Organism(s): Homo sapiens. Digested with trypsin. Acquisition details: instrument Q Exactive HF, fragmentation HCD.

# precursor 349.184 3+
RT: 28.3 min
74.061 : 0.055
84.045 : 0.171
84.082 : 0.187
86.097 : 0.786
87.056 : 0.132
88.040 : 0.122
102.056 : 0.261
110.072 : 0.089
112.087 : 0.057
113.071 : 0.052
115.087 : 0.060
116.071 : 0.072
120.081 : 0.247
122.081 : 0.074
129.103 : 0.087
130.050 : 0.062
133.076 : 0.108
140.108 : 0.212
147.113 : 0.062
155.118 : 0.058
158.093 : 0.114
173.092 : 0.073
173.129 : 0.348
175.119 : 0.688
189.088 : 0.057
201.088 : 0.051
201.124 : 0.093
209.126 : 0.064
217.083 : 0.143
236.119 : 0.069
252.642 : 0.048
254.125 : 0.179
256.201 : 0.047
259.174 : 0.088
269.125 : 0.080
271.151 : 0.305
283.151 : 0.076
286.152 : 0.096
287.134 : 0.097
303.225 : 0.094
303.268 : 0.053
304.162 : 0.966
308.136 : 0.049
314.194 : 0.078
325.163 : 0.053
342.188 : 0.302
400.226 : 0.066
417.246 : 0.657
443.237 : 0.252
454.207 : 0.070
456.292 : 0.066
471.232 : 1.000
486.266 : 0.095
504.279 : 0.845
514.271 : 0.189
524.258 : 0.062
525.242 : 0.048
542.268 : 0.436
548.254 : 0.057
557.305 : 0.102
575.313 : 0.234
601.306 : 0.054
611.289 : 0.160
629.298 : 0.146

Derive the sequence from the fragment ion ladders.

Taking the precursor at m/z 349.184 with its charge of 3+, we get a neutral mass of 1044.530 Da.

For the y series, read from the C-terminus and start from water plus a proton (19.018):
y1 175.119: +156.101 = R
y2 304.162: +129.043 = E
y3 417.246: +113.084 = L/I
y4 504.279: +87.033 = S
y5 575.313: +71.034 = A
Final y -> MH+: 470.22 = an unresolved gap

b-ion ladder, read starting at the N-terminus, from a single proton (1.007):
b2 271.151: +270.144 = maybe N + R; order not shown
b3 342.188: +71.037 = A
b4 471.232: +129.044 = E
b5 542.268: +71.036 = A
b6 629.298: +87.030 = S
Interval from the last b ion to the full peptide (MH+ less H2O): 398.23 = an unresolved gap

These steps get as far as <gap 270.144>AEASLER, leaving the gaps open. Each L may be isoleucine.

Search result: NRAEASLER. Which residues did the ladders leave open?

Gap 270.144 -> NR (270.144)
Its calculated mass is 1044.531 Da, and the precursor gives 1044.530.

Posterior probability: 0.99
Ions assigned: 471.232 [b4] | 304.162 [y2] | 504.279 [y4] | 86.097 [Imm-L/I] | 175.119 [y1] | 417.246 [y3] | 542.268 [b5] | 173.129 [int(SL-28)] | 271.151 [b2] | 342.188 [b3] | 102.056 [Imm-E] | 443.237 [a4] | 575.313 [y5] | 514.271 [a5] | 254.125 [b2-17] | 84.045 [Imm-E-18] | 611.289 [b6-18] | 629.298 [b6] | 87.056 [a1] | 158.093 [y1-17] | 557.305 [y5-18] | 287.134 [y2-17] | 286.152 [y2-18] | 486.266 [y4-18] | 201.124 [int(SL)] | 314.194 [a3] | 173.092 [int(AE-28)] | 454.207 [b4-17] | 236.119 [b4^2] | 209.126 [y3^2] | 524.258 [b5-18] | 112.087 [Imm-R-17] | 601.306 [a6] | 325.163 [b3-17] | 201.088 [int(AE)] | 525.242 [b5-17] | 252.642 [y4^2]